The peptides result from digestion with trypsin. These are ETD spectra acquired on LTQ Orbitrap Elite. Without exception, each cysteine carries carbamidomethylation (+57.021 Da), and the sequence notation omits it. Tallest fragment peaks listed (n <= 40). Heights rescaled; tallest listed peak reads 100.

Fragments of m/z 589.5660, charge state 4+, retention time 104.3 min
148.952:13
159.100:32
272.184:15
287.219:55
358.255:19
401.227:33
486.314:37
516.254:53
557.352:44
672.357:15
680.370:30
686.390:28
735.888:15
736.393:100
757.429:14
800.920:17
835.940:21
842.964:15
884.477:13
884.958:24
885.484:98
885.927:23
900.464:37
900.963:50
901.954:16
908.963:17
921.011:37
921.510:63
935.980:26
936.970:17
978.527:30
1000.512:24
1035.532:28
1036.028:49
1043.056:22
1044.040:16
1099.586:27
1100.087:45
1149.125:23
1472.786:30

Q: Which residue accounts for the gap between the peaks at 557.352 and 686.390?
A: The spacing comes out at 129.038. That corresponds to glutamate (E), residue mass 129.043.

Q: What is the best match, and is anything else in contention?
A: LRAQAEAQQPVFNTLRDELR
Probability correct: 99%

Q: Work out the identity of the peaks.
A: z1 = 159.10, z2 = 272.18, c2 = 287.22, c3 = 358.26, z3 = 401.23, c4 = 486.31, z4 = 516.25, c5 = 557.35, z5 = 672.36, c6 = 686.39, c13^2 = 735.89, z12^2 = 736.39, c7 = 757.43, z14^2 = 835.94, c15^2 = 842.96, c8-H = 884.48, c8 = 885.48, z15^2 = 900.46, z15^2 isotope = 900.96, c16^2 = 921.01, c16^2 isotope = 921.51, z16^2 = 935.98, c17^2 = 978.53, z18^2 = 1035.53, z18^2 isotope = 1036.03, c18^2 = 1043.06, c19^2 = 1099.59, c19^2 isotope = 1100.09, z12+H = 1472.79